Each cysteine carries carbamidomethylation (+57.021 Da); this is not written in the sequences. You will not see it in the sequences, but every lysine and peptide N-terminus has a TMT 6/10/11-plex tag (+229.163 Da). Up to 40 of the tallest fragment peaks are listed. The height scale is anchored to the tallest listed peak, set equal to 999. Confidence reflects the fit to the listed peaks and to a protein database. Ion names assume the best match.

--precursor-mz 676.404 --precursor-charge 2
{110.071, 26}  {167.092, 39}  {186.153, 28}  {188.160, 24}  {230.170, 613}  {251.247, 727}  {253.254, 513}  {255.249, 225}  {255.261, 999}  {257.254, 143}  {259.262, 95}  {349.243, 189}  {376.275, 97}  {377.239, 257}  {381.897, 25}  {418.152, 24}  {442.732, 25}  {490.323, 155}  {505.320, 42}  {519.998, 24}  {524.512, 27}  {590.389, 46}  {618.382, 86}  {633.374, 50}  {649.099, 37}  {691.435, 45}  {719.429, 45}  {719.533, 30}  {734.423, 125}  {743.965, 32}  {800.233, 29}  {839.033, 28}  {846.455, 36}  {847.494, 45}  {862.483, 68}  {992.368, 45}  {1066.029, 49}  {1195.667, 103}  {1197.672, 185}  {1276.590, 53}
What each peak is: 376.28 y1 | 505.32 y2 | 633.37 y3 | 734.42 y4 | 862.48 y5 | 377.24 b1 | 490.32 b2 | 618.38 b3 | 719.43 b4 | 847.49 b5 | 349.24 a1 | 590.39 a3 | 691.44 a4 | 230.17 intact tag
Sequence: FIQTQEK (99%)
Share of listed intensity explained: 34% | Bonds covered: 6 of 6 | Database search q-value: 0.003 | Source protein: Phosphatidylinositol transfer protein N-terminal domain-containing protein (MGAL_10B017931, A0A8B6HP84) | Stretches of unproven order: none

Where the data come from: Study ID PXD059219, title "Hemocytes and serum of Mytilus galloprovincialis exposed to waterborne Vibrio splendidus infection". Sampled organism(s): Mytilus galloprovincialis. Proteins were subjected to digestion with trypsin. These spectra were measured on LTQ Orbitrap Elite.